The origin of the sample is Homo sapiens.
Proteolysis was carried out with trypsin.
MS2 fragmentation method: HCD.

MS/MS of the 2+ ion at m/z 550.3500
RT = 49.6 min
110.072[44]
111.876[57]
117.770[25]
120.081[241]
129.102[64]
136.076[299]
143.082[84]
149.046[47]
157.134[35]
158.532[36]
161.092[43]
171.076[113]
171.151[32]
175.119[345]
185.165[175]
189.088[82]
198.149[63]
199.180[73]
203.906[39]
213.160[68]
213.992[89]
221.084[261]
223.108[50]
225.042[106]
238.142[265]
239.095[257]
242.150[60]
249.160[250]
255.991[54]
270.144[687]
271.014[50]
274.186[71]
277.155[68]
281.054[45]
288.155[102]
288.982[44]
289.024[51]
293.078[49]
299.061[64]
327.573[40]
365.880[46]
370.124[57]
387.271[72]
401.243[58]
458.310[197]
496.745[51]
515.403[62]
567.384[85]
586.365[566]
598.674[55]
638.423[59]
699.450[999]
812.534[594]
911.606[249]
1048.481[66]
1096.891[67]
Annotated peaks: y1 175.12; y2 274.19; y3 387.27; y4 458.31; y5 586.37; y6 699.45; y7 812.53; y8 911.61; b2 189.09; b3 288.16; b4 401.24; b2-H2O 171.08; b3-H2O 270.14; a2 161.09; int VI-CO 185.17; int VI 213.16; int LQ 242.15
Interpretation: STVILQALVR
Confidence in the match: high, 90%
Modified residues: none; Formula: C49H90N14O14; Precursor mass error: +8.5 ppm; Share of listed intensity explained: 57%; Backbone bonds with an ion: 8 of 9; Measured neutral mass: 1098.685 Da; Residues whose order the peaks leave open: S1-T2